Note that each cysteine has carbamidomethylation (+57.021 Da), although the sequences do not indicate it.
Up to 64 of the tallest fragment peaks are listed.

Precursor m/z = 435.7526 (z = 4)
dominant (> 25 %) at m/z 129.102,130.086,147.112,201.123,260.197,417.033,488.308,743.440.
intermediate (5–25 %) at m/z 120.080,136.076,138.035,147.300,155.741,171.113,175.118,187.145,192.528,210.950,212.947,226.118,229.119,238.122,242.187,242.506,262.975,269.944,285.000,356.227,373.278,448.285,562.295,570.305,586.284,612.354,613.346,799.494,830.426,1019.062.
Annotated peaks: 147.112 (y(1)), 260.197 (y(2)), 373.278 (y(3)), 187.145 (y(3)++), 488.308 (y(4)), 799.494 (y(7)), 356.227 (b(3)), 586.284 (b(5)), 570.305 (b(10)++), 129.102 (y(1)-H2O), 130.086 (y(1)-NH3), 242.187 (y(2)-H2O), 226.118 (b(2)-NH3)
Rank 1: KNIDDNLKPTIDLLK (high, 99%)
Mods: none; Molecular formula: C77H134N20O25; Theoretical neutral mass: 1738.9829 Da; Precursor error: -0.9 ppm; Share of listed intensity explained: 50%

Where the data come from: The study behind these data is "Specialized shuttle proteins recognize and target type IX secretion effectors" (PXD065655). Origin (species): Flavobacterium johnsoniae. enzyme=trypsin. Tandem mass spectra were obtained on Q Exactive Plus. Note that fragments of known charge are reported as if singly charged.